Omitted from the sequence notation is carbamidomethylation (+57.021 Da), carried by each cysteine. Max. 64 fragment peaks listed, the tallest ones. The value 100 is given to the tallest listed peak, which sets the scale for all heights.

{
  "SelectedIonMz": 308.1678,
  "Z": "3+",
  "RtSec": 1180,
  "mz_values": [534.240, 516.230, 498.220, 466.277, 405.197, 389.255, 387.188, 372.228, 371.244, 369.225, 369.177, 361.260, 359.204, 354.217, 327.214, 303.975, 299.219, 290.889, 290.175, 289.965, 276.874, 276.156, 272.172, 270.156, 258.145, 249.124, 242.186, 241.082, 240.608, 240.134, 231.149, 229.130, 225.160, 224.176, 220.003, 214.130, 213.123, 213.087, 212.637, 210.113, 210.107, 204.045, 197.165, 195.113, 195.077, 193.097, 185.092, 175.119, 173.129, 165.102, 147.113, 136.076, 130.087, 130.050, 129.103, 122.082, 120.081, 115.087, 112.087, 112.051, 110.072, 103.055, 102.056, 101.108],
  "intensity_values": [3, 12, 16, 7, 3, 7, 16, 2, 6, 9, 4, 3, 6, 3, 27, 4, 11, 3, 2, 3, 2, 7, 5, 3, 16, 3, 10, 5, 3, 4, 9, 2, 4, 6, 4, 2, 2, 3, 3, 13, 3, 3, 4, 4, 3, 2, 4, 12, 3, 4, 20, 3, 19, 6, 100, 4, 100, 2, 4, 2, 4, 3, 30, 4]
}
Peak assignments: 147.11 is y1 +K, 276.16 is y2 +E, 405.20 is y3 +E, 534.24 is y4 +E, 242.19 is b2 +KL, 389.26 is b3 +F, 129.10 is y1-H2O, 130.09 is y1-NH3, 258.15 is y2-H2O, 387.19 is y3-H2O, 516.23 is y4-H2O, 224.18 is b2-H2O, 225.16 is b2-NH3, 371.24 is b3-H2O, 372.23 is b3-NH3, 101.11 is a1, 361.26 is a3, 102.06 is E immonium, 120.08 is F immonium
Rank 1: KLFEEEK (very strong)
Elemental formula: C42H67N9O14; Error: +0.9 ppm; Explained intensity: 62%; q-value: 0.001; Source protein: Large ribosomal subunit protein bL9m (Mrpl9, Q99N94); Residues: 135-141; Organism: Mus musculus; Precursor neutral mass: 921.482 Da; Order not fixed by the main ion series: K1-L2

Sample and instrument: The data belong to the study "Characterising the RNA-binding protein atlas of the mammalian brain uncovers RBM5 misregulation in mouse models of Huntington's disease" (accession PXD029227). Source species: Mus musculus. Sample details: material: brain hemisphere dissociated cells; genotype: wild type (R6/2 littermate); treatment: UV cross-linked (254 nm); extract: oligo(dT) pull-down of RNA-bound peptides; method: Q Exactive HF, C18 nanoLC, DDA. The digest was prepared with trypsin. MS/MS fragmentation: HCD.